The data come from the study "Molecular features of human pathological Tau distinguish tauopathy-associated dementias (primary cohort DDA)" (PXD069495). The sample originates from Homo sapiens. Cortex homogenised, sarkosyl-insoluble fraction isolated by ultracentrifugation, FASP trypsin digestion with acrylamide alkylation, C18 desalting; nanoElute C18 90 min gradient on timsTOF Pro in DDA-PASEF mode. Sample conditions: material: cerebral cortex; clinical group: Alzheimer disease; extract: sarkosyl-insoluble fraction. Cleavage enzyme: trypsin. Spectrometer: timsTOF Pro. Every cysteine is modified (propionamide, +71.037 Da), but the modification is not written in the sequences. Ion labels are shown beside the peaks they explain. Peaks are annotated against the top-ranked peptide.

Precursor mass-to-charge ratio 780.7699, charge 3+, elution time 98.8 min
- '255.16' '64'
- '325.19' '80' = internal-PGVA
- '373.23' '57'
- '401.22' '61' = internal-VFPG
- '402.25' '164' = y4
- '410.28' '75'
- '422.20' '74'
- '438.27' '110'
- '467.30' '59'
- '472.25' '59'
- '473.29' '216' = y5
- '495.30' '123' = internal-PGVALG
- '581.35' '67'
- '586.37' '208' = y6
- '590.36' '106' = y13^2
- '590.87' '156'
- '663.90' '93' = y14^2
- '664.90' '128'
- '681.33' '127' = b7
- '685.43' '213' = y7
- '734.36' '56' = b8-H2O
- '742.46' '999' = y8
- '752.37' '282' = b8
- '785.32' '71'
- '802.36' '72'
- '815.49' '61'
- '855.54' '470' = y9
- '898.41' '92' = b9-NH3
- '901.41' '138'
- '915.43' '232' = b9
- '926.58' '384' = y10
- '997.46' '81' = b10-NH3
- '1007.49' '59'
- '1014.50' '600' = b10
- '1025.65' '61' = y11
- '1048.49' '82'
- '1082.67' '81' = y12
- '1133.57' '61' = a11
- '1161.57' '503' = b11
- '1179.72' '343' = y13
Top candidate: IPGQGNNAYVFPGVALGVIAGGIR [99%]
Error: +5.5 ppm
Bond coverage: 14 of 23
Protein's organism: Homo sapiens
Observed mass: 2339.288 Da